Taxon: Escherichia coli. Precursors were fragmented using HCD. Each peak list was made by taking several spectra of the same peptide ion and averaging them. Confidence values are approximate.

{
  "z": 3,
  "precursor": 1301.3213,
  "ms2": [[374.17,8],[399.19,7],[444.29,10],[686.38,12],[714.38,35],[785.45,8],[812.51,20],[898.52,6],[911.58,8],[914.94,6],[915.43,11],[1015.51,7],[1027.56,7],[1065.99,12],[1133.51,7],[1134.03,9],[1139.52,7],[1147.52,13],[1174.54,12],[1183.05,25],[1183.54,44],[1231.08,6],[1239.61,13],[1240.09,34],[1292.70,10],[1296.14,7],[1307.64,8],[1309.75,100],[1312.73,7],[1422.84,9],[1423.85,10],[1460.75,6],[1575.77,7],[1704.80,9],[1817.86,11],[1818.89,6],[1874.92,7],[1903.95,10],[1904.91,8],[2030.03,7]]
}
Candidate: FAGDLFHTRPLEEEADTSN(deam)YALIPTAEVPLTN(deam)LVR [35%]; alternatively FAGDLFHTR(cit)PLEEEADTSN(deam)YALIPTAEVPLTNLVR [20%]; alternatively anything else [45%]
Fragment assignments (first sequence):
* 1423.85 = y13
* 914.94 = b16(2+)
* 1183.54 = b21(2+)
* 1240.09 = b22(2+)
* 1292.70 = y12-H2O
* 1139.52 = b20-NH3(2+)
* 1174.54 = b21-H2O(2+)
* 1231.08 = b22-H2O(2+)
* 399.19 = internal PTAE
* 915.43 = b16(2+) isotope